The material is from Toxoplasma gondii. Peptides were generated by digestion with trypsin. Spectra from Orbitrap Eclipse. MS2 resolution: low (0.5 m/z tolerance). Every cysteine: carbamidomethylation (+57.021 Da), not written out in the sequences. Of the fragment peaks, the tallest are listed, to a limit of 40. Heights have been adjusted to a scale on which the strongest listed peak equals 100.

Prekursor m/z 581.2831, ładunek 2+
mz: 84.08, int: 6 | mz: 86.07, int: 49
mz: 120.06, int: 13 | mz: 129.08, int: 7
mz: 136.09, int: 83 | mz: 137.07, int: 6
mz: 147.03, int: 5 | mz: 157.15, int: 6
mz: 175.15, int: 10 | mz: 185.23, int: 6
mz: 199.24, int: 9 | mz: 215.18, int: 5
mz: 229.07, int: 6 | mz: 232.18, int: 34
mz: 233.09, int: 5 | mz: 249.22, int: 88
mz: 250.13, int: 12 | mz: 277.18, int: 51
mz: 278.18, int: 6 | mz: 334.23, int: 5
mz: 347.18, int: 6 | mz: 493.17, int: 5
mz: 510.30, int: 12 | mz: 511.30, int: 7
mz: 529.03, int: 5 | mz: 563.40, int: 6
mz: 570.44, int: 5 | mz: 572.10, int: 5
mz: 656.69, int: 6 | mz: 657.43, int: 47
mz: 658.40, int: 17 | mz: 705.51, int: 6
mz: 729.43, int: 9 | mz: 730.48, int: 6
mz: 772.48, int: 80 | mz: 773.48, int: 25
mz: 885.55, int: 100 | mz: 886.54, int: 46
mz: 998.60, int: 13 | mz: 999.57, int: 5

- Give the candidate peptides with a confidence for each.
  YLIDFYDGR
Chance of being right: 99%

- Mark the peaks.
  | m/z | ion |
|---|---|
| 86.07 | imm. L/I |
| 120.06 | imm. F |
| 157.15 | y1-H2O |
| 175.15 | y1 |
| 215.18 | y2-NH3 |
| 232.18 | y2 |
| 249.22 | a2 |
| 277.18 | b2 |
| 347.18 | y3 |
| 510.30 | y4 |
| 657.43 | y5 |
| 658.40 | y5 M+1 |
| 772.48 | y6 |
| 773.48 | y6 M+1 |
| 885.55 | y7 |
| 886.54 | y7 M+1 |
| 998.60 | y8 |
| 999.57 | y8 M+1 |

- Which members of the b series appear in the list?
  b2.

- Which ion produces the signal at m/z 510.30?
  The annotation at m/z 510.30 is y4, which stands for the last 4 residues (YDGR), charge 1+.

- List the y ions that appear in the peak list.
  y1, y2, y3, y4, y5, y6, y7 and y8.